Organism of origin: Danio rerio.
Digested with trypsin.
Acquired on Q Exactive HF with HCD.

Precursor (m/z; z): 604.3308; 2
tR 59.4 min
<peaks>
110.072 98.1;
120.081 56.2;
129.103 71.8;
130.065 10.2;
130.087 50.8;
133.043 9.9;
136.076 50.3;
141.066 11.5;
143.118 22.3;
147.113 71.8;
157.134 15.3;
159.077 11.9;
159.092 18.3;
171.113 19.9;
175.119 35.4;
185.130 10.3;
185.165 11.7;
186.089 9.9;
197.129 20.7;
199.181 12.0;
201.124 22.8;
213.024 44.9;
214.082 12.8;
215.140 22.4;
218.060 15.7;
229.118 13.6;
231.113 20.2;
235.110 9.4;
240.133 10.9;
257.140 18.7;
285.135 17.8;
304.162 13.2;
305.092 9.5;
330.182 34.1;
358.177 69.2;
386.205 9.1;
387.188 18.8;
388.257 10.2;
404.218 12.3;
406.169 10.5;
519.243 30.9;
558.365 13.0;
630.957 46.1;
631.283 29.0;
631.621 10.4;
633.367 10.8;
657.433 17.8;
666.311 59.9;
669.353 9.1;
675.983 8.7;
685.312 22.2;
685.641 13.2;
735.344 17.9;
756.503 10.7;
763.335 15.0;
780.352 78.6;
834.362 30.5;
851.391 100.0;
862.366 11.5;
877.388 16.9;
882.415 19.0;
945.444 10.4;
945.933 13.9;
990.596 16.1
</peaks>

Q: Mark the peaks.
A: y_1 +K (147.11), y_3 +IQ (388.26), y_5 +GL (558.37), y_6 +V (657.43), y_7 +V (756.50), y_9 +SF (990.60), b_2 +GC(+57.02) (218.06), b_3 +S (305.09), y_1-H2O (129.10), y_1-NH3 (130.09), imm(F) (120.08), imm(C(cam)) (133.04)

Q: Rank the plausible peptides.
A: GC(+57.02)SFVVGLIQK
Assignment confidence: secure, 99%

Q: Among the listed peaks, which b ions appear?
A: b2 and b3.

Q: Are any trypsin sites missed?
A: There are none.